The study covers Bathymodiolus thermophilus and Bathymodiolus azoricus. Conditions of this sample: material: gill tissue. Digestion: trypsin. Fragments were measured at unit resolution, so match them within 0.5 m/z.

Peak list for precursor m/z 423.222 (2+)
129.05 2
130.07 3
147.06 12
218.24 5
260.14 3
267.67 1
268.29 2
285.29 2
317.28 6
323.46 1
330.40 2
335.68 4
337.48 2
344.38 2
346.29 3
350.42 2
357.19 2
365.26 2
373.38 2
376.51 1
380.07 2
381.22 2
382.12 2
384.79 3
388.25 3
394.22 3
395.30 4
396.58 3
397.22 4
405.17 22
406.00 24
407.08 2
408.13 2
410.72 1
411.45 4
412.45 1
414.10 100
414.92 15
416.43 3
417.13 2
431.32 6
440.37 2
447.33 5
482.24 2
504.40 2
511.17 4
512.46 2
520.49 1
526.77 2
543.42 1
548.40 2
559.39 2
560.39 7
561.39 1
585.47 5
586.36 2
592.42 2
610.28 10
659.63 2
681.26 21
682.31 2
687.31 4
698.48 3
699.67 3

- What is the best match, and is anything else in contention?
  * EGVENVAK (99%)

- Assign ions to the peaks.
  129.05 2 ?
130.07 3 ?
147.06 12 y1
218.24 5 y2
260.14 3 ?
267.67 1 ?
268.29 2 ?
285.29 2 ?
317.28 6 y3
323.46 1 ?
330.40 2 ?
335.68 4 ?
337.48 2 ?
344.38 2 ?
346.29 3 ?
350.42 2 ?
357.19 2 ?
365.26 2 ?
373.38 2 ?
376.51 1 ?
380.07 2 ?
381.22 2 ?
382.12 2 ?
384.79 3 ?
388.25 3 ?
394.22 3 ?
395.30 4 ?
396.58 3 ?
397.22 4 b4-H2O
405.17 22 ?
406.00 24 ?
407.08 2 ?
408.13 2 ?
410.72 1 ?
411.45 4 ?
412.45 1 ?
414.10 100 precursor-H2O^2
414.92 15 ?
416.43 3 ?
417.13 2 ?
431.32 6 y4
440.37 2 ?
447.33 5 ?
482.24 2 ?
504.40 2 ?
511.17 4 b5-H2O
512.46 2 ?
520.49 1 ?
526.77 2 ?
543.42 1 ?
548.40 2 ?
559.39 2 ?
560.39 7 y5
561.39 1 y5 13C
585.47 5 ?
586.36 2 ?
592.42 2 ?
610.28 10 b6-H2O
659.63 2 ?
681.26 21 b7-H2O
682.31 2 ?
687.31 4 ?
698.48 3 y7-H2O
699.67 3 ?

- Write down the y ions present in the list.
  y1, y2, y3, y4 and y5.

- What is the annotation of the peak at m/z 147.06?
  m/z: 147.06 | Ion: y1 | Description: the last residue (K), charge 1+

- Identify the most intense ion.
  m/z 414.10 is precursor-H2O^2: the whole peptide after loss of water.